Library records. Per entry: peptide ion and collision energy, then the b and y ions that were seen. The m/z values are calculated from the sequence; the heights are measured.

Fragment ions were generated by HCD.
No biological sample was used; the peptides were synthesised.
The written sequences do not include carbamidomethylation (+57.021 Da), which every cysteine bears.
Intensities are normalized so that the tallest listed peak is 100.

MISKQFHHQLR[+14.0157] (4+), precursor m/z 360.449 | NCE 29
• [189.135, 45] (y1)
• [284.172, 63] (y4++)
• [302.219, 29] (y2)
• [352.701, 49] (y5++)
• [369.877, 8] (y8+++)
• [398.888, 28] (y9+++)
• [426.235, 26] (y6++)
• [430.277, 69] (y3)
• [436.583, 5] (y10+++)
• [490.265, 28] (y7++)
• [554.312, 29] (y8++)
• [567.336, 100] (y4)
• [597.828, 89] (y9++)
• [704.395, 45] (y5)
• [851.464, 34] (y6)
• [979.522, 11] (y7)

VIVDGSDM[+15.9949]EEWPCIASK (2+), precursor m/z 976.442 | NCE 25
• [147.113, 5] (y1)
• [213.160, 35] (b2)
• [234.145, 16] (y2)
• [305.182, 39] (y3)
• [312.228, 7] (b3)
• [418.266, 6] (y4)
• [427.255, 6] (b4)
• [484.277, 2] (b5)
• [571.309, 2] (b6)
• [578.297, 5] (y5)
• [675.349, 100] (y6)
• [686.336, 3] (b7)
• [763.319, 3] (y13++)
• [820.832, 8] (y14++)
• [833.371, 2] (b8)
• [861.429, 24] (y7)
• [870.366, 23] (y15++)
• [926.908, 2] (y16++)
• [962.414, 4] (b9)
• [990.471, 9] (y8)
• [1091.456, 12] (b10)
• [1119.514, 7] (y9)
• [1266.549, 4] (y10)
• [1277.535, 18] (b11)
• [1381.576, 7] (y11)
• [1468.608, 4] (y12)
• [1525.630, 10] (y13)
• [1640.657, 10] (y14)
• [1647.703, 3] (b14)
• [1718.740, 2] (b15)
• [1739.725, 5] (y15)

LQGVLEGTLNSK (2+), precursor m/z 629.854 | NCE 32
• [147.113, 7] (y1)
• [234.145, 8] (y2)
• [242.150, 66] (b2)
• [299.171, 42] (b3)
• [348.188, 20] (y3)
• [398.240, 11] (b4)
• [431.237, 2] (y8++)
• [461.272, 11] (y4)
• [562.320, 7] (y5)
• [573.312, 2] (y11++)
• [619.341, 46] (y6)
• [748.384, 36] (y7)
• [861.468, 71] (y8)
• [960.536, 9] (y9)
• [1017.557, 100] (y10)
• [1145.616, 2] (y11)